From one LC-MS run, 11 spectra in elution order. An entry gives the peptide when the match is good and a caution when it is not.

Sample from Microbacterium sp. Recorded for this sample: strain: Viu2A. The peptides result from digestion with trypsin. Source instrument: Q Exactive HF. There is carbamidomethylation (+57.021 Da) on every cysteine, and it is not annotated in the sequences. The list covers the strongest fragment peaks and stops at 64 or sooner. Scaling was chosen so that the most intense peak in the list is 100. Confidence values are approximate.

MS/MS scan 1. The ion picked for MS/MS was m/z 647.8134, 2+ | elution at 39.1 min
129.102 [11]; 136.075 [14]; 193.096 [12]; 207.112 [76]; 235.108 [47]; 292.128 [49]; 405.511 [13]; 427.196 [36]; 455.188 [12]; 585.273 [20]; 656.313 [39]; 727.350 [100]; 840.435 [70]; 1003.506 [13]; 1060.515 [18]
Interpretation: SFGYIAASEHGR (99%)
Calculated monoisotopic mass: 1293.6102 Da
Source protein: Glycine dehydrogenase (decarboxylating) (gcvP, A0AAJ5SK22)
Peaks accounted for: [(585.27, "y5+"), (656.31, "y6+"), (727.35, "y7+"), (840.44, "y8+"), (1003.51, "y9+"), (1060.52, "y10+"), (235.11, "b2+"), (292.13, "b3+"), (455.19, "b4+"), (207.11, "a2+"), (427.20, "a4+"), (136.08, "Y immonium")]

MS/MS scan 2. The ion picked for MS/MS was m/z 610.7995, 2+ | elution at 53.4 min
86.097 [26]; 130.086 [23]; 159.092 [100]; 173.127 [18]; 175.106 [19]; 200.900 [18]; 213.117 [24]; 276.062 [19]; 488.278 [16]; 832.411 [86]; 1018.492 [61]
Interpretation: TTWNTEELAR (90%)
Calculated monoisotopic mass: 1219.5833 Da
Source protein: DUF2255 family protein (F6W70_10525, A0AAD3X5R1)
Peaks accounted for: [(488.28, "y4+"), (832.41, "y7+"), (1018.49, "y8+"), (175.11, "a2+"), (86.10, "L/I immonium"), (159.09, "W immonium")]

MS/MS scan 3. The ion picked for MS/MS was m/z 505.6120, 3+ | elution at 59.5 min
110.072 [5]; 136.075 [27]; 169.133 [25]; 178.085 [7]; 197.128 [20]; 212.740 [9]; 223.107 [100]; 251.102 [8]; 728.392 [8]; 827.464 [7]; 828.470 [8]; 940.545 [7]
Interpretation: SYGAPVIVHTITEK (90%)
Calculated monoisotopic mass: 1513.8140 Da
Peaks accounted for: [(728.39, "y6+"), (827.46, "y7+"), (940.55, "y8+"), (251.10, "b2+"), (223.11, "a2+"), (169.13, "int PV-CO"), (197.13, "int PV"), (110.07, "H immonium"), (136.08, "Y immonium")]

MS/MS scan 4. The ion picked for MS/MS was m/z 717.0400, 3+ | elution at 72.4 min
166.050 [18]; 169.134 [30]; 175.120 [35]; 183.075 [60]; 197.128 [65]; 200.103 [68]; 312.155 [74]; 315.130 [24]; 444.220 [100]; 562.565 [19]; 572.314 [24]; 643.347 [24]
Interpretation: AQDPVIFEAGIDLHAKPGDR (90%)
Calculated monoisotopic mass: 2148.0964 Da
Peaks accounted for: [(175.12, "y1+"), (444.22, "y4+"), (572.31, "y5+"), (643.35, "y6+"), (200.10, "b2+"), (315.13, "b3+"), (183.08, "b2-NH3+"), (169.13, "int PV-CO"), (197.13, "int PV"), (312.16, "int DPV")]

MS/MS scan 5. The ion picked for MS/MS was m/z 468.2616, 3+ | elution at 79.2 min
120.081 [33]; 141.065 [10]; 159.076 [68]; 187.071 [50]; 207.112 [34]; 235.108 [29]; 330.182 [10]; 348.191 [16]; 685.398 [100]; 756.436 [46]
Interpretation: DALSFLAPADRVK (90%)
Calculated monoisotopic mass: 1401.7616 Da
Peaks accounted for: [(685.40, "y6+"), (756.44, "y7+"), (187.07, "b2+"), (159.08, "a2+"), (207.11, "int SF-CO"), (235.11, "int SF"), (330.18, "int LSF-H2O"), (348.19, "int LSF"), (120.08, "F immonium")]

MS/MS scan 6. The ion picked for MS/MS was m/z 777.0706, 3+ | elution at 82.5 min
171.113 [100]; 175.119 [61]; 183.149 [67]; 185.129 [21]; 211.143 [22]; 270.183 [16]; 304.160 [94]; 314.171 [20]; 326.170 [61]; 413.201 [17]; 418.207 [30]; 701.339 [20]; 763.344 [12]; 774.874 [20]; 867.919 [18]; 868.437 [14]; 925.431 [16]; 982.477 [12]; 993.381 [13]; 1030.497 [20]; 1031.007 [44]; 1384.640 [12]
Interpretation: AVVPLDSVFPQGVTSEQRDER (90%)
Calculated monoisotopic mass: 2328.1710 Da
Peaks accounted for: [(175.12, "y1+"), (304.16, "y2+"), (701.34, "y12++"), (774.87, "y13++"), (867.92, "y15++"), (925.43, "y16++"), (1030.50, "y18++"), (171.11, "b2+"), (270.18, "b3+"), (1384.64, "y12-NH3+"), (183.15, "int PL-CO"), (211.14, "int PL"), (326.17, "int PLD"), (413.20, "int PLDS"), (1031.01, "y18++ isotope")]

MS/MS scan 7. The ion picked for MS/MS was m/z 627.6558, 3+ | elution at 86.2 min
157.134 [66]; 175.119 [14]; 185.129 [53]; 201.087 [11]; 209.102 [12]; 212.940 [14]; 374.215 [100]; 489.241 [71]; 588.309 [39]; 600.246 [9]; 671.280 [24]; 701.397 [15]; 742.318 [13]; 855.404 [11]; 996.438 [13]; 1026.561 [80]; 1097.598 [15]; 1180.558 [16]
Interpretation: LAEEGFHAPLDLVDGAAR (90%)
Calculated monoisotopic mass: 1879.9428 Da
Peaks accounted for: [(175.12, "y1+"), (374.22, "y4+"), (489.24, "y5+"), (588.31, "y6+"), (701.40, "y7+"), (1026.56, "y10+"), (1097.60, "y11+"), (185.13, "b2+"), (855.40, "b8+"), (1180.56, "b11+"), (157.13, "a2+"), (201.09, "int AE"), (209.10, "int HA")]

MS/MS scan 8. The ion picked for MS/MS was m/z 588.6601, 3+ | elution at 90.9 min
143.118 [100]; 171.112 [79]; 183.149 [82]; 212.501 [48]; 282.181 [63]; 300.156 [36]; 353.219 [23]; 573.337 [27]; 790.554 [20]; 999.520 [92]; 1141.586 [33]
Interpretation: GLELPIAAPNSQGELVR (90%)
Calculated monoisotopic mass: 1762.9577 Da
Source protein: DNA-directed RNA polymerase subunit beta' (rpoC, A0AAJ5VCT3)
Peaks accounted for: [(573.34, "y5+"), (999.52, "y9+"), (1141.59, "y11+"), (171.11, "b2+"), (300.16, "b3+"), (143.12, "a2+"), (282.18, "int PIA"), (353.22, "int PIAA")]

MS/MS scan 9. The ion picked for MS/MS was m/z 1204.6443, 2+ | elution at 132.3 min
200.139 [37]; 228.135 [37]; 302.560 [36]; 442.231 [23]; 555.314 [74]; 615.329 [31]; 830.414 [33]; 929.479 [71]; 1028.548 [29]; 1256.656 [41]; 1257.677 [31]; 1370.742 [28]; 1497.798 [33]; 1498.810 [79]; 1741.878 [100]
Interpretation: NIVDLINEGAIDIVVNTPSGGAAR (90%)
Calculated monoisotopic mass: 2407.2707 Da
Source protein: Carbamoyl phosphate synthase large chain (carB, A0AAJ5VEA5)
Peaks accounted for: [(615.33, "y7+"), (830.41, "y9+"), (929.48, "y10+"), (1028.55, "y11+"), (1256.66, "y13+"), (1497.80, "y16+"), (228.14, "b2+"), (442.23, "b4+"), (555.31, "b5+"), (200.14, "a2+")]

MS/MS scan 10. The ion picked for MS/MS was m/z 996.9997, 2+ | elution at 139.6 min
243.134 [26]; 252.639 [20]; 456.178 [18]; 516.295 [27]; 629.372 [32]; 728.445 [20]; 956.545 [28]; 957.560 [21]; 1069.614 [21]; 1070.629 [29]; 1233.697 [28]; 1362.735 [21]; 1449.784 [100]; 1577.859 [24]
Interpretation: DAETGASEYIDLVLGNIGR (60%); other (40%)
Peaks accounted for: [(516.30, "y5+"), (629.37, "y6+"), (728.45, "y7+"), (956.55, "y9+"), (456.18, "b5-H2O+")]

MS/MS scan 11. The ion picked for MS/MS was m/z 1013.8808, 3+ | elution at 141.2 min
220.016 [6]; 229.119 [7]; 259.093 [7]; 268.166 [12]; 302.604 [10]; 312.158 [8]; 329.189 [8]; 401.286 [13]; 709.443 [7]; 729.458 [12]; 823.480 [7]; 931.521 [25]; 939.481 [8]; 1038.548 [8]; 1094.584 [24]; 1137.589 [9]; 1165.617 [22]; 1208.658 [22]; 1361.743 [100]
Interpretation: LAGADPATIEVVAVEELPVAYSDGTAVLIR (90%)
Calculated monoisotopic mass: 3038.6176 Da
Peaks accounted for: [(401.29, "y3+"), (729.46, "y7+"), (931.52, "y9+"), (1094.58, "y10+"), (1165.62, "y11+"), (1361.74, "y13+"), (939.48, "b10+"), (1038.55, "b11+"), (1208.66, "b13+"), (229.12, "int EV"), (259.09, "int EE"), (268.17, "int PVA")]